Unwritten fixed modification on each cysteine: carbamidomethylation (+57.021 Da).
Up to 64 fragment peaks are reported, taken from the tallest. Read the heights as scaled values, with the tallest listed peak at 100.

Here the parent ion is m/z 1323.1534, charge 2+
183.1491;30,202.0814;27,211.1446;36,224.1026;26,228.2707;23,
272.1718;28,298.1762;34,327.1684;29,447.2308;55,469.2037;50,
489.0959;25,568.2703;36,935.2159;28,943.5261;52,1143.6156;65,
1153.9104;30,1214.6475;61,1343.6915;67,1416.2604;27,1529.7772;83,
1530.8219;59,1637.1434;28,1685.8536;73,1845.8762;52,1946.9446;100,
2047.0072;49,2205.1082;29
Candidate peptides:
1. LPSGSGTVTCGVWEAAEGGGVLLGTNR	90%
Chemical formula: C112H181N33O39S | Share of listed intensity explained: 61% | Backbone bonds with an ion: 11 of 26 | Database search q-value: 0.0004 | Precursor neutral mass: 2644.292 Da | Residues the ladder does not order: L1-P2, G4-V8, G11-V12, A16-E17, G18-L23, G24-R27
Annotated peaks:
ion	m/z
y4	447.23
y10	943.53
y12	1143.62
y13	1214.65
y14	1343.69
y15	1529.78
y17	1685.85
y18	1845.88
y19	1946.94
b2	211.14
b3	298.18
a2	183.15
internal GSG	202.08

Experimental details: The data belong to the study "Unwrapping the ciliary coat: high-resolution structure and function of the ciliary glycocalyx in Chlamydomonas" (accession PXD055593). The sample under study is from Chlamydomonas reinhardtii. Proteolysis: trypsin. The instrument in this experiment was Q Exactive HF; ions were fragmented by HCD.